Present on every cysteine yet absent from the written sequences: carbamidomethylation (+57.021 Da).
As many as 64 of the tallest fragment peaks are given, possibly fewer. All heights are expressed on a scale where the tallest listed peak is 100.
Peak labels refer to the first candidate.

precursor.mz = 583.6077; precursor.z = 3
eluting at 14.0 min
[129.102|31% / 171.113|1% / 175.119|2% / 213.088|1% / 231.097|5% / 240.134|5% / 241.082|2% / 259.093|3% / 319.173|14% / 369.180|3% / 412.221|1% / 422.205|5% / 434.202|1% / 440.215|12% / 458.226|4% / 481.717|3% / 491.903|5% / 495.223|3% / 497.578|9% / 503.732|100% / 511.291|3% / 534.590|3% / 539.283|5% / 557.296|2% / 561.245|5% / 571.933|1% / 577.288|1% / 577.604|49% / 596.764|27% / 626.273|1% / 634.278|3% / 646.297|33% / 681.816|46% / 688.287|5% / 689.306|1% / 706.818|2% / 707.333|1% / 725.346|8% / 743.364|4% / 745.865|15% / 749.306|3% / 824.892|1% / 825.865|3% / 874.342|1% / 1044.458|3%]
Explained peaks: y1 at 175.119, y3 at 319.173, y4 at 434.202, y6 at 634.278, y7 at 749.306, y9++ at 503.732, y10++ at 561.245, y11++ at 596.764, y12++ at 646.297, y13++ at 681.816, y14++ at 745.865, y14+++ at 497.578, b2 at 259.093, b4 at 458.226, b5 at 557.296, b7 at 743.364, y9-NH3++ at 495.223, b2-H2O at 241.082, b3-H2O at 369.180, b4-H2O at 440.215, b5-H2O at 539.283, b7-H2O at 725.346, b13-H2O++ at 706.818, a2 at 231.097, parent-H2O+++ at 577.604, int AV at 171.113
Best match: EEKAVADTRDQ(+0.98)ADGSR (secure, 99%)
PTMs: deamidation on Q11 | Precursor mass error: +2.3 ppm | Protein match: Polymeric immunoglobulin receptor (PIGR, P01833) | Residues: 607-622 | Organism: Homo sapiens | Residues the ladder does not order: T8-R9, Q11-A12, G14-S15

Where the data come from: Species: Homo sapiens. Experimental condition: material: breast milk. Acquired with HCD fragmentation.